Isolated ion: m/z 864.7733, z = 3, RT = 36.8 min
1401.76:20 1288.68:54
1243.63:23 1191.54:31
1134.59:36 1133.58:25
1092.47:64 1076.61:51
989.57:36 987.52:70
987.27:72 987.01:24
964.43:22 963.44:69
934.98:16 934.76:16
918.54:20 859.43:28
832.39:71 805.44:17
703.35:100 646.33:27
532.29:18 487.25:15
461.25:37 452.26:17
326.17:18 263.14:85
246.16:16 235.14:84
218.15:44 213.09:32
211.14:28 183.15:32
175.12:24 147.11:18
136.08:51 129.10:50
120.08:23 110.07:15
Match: KGELLYTLASPDIVEMEGNASQAR (confidence 0.99)
Molecular formula: C111H182N30O39S; Calculated mass: 2591.2901 Da; Matched intensity: 50%; Cleavages seen: 15 of 23; Species: Akkermansia muciniphila; Observed mass: 2591.298 Da
Matched peaks: 136.08: imm. Y, 175.12: y1, 213.09: internal PD, 246.16: y2, 326.17: internal PDI, 461.25: y4, 532.29: y5, 646.33: y6, 703.35: y7, 805.44: b7, 832.39: y8, 918.54: b8, 963.44: y9, 989.57: b9, 1076.61: b10, 1092.47: y10, 1191.54: y11, 1288.68: b12, 1401.76: b13

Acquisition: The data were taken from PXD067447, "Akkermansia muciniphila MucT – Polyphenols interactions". Derived from Akkermansia muciniphila ATCC BAA-835. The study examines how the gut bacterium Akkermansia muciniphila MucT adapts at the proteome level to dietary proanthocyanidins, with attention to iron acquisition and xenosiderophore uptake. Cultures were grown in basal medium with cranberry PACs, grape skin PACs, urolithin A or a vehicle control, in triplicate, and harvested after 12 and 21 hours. Experimental condition: strain: MucT (ATCC BAA-835); material: cells; medium: basal medium; treatment: vehicle control; time: 21 h. Cleavage enzyme: trypsin. Mass spectrometer: Orbitrap Exploris 480. Fragmentation method: HCD.